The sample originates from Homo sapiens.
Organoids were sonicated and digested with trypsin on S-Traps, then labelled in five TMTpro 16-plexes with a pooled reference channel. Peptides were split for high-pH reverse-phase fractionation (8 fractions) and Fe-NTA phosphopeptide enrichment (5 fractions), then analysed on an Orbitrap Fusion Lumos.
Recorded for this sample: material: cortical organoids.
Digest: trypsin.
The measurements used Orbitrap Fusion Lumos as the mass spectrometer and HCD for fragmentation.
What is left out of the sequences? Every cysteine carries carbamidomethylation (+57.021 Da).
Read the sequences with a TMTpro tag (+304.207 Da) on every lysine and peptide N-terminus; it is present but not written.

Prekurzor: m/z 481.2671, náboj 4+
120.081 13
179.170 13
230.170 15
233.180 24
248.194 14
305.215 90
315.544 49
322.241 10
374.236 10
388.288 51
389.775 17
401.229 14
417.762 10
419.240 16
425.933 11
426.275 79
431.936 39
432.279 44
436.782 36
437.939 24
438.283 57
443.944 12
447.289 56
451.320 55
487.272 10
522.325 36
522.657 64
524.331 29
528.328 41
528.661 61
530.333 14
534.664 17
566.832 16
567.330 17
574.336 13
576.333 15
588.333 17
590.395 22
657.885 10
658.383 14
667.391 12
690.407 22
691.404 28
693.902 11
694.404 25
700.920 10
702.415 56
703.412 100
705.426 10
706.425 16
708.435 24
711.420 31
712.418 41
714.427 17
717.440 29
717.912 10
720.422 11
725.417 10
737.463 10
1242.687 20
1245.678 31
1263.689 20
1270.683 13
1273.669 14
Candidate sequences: {"S(+79.97)KS(+79.97)PFRK": "90%"}
Elemental formula: C62[13C]21H141N15[15N]6O25P2 | Share of listed intensity explained: 17% | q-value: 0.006 | Protein: RNA-binding protein 39 (RBM39, Q14498) | Residues: 127-133 | Species: Homo sapiens
What each peak is: {"cleaved tag": 305.215, "y4²⁺": 426.275, "y1": 451.320, "y2-NH3": 590.395, "imm F": 120.081, "y4-NH3²⁺": 417.762, "b3-H3PO4²⁺": 487.272, "y3-NH3": 737.463}